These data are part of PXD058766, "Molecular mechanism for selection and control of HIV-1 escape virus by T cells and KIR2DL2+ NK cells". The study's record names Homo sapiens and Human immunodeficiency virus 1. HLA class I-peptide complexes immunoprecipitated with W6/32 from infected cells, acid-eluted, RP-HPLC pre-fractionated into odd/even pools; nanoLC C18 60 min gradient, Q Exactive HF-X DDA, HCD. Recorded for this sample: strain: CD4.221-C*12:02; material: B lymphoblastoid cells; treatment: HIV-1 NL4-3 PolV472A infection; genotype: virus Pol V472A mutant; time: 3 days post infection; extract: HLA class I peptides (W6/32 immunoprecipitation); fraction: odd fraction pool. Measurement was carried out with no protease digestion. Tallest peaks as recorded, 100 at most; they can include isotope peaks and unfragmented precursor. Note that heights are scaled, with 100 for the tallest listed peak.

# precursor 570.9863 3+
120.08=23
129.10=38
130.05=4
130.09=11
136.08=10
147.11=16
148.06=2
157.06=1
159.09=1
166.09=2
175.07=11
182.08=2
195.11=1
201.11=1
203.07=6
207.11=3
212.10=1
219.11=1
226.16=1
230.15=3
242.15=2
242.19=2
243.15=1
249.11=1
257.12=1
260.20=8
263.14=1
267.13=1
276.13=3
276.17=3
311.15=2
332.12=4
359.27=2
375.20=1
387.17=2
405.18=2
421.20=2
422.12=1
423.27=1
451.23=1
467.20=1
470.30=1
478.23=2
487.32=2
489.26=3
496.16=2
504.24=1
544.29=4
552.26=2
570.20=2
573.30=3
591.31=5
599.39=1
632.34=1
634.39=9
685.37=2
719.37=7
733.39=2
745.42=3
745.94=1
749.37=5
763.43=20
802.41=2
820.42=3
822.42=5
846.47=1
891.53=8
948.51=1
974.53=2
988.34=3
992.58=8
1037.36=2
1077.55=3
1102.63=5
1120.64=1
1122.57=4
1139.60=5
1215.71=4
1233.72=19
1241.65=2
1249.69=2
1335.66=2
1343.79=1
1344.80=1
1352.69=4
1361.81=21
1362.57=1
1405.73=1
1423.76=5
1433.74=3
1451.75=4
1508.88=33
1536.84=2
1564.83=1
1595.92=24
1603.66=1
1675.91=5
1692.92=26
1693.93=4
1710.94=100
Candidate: DSFKLQTKEFQVLK, probability 0.99
Mods: none | Molecular formula: C79H127N19O23 | Calculated monoisotopic mass: 1709.9352 Da | Matched intensity: 77% | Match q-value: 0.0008 | Protein: Beta-galactoside alpha-2,6-sialyltransferase 1 (ST6GAL1, P15907) | Position in protein: 36-49 | Organism: Homo sapiens
Fragment assignments: 147.11 is y1; 260.20 is y2; 359.27 is y3; 487.32 is y4; 634.39 is y5; 763.43 is y6; 891.53 is y7; 992.58 is y8; 1120.64 is y9; 1233.72 is y10; 1361.81 is y11; 1508.88 is y12; 1595.92 is y13; 203.07 is b2; 478.23 is b4; 591.31 is b5; 719.37 is b6; 820.42 is b7; 948.51 is b8; 1077.55 is b9; 1352.69 is b11; 1451.75 is b12; 1564.83 is b13; 129.10 is y1-H2O; 130.09 is y1-NH3; 242.19 is y2-H2O; 470.30 is y4-NH3; 745.42 is y6-H2O; 1102.63 is y9-H2O; 1215.71 is y10-H2O; 1343.79 is y11-H2O; 1344.80 is y11-NH3; 745.94 is y12-H2O++; 332.12 is b3-H2O; 573.30 is b5-H2O; 802.41 is b7-H2O; 1335.66 is b11-NH3; 1433.74 is b12-H2O; 175.07 is a2; 1423.76 is a12; 1536.84 is a13; 1710.94 is parent; 230.15 is TK internal; 242.15 is LQ internal; 276.13 is FQ internal; 276.17 is FK internal; 375.20 is FQV internal; 387.17 is EFQ-H2O internal; 405.18 is EFQ internal; 504.24 is EFQV internal; 120.08 is immonium F